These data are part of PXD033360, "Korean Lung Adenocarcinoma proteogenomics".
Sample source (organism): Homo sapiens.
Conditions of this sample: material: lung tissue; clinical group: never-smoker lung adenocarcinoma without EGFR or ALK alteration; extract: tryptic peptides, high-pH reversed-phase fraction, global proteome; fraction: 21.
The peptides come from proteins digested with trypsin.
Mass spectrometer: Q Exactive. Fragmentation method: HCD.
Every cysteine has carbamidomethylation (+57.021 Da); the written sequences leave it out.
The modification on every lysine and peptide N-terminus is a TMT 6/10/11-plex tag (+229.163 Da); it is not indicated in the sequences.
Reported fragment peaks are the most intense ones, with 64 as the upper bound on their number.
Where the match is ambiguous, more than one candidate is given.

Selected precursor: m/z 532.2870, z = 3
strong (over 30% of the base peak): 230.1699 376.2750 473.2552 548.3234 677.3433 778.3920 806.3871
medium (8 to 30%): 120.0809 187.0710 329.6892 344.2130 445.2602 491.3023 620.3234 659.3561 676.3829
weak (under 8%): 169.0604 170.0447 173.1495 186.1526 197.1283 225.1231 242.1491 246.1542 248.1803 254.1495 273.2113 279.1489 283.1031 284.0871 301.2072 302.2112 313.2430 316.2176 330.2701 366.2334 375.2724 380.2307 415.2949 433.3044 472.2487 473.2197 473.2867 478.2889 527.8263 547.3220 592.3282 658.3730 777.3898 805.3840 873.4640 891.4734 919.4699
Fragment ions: 120.0809 (imm. F); 169.0604 (internal-GE-H2O); 187.0710 (internal-GE); 230.1699 (whole tag); 242.1491 (internal-IQ); 246.1542 (y2++); 316.2176 (a1); 329.6892 (y4-H2O++); 344.2130 (b1); 376.2750 (y1); 445.2602 (a2); 473.2552 (b2); 473.2867 (y2-H2O); 491.3023 (y2); 548.3234 (y3); 592.3282 (a3); 620.3234 (b3); 658.3730 (y4-H2O); 659.3561 (y4-NH3); 676.3829 (y4); 677.3433 (b4); 778.3920 (a5); 806.3871 (b5); 891.4734 (a6); 919.4699 (b6)
Assignment: NEFGEIQGDK, 99%
Calculated monoisotopic mass: 1593.8404 Da
Precursor error: -0.8 ppm
Cleavages seen: 9 of 9
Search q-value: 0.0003
Protein match: Protein-glutamine gamma-glutamyltransferase 2 (TGM2, P21980)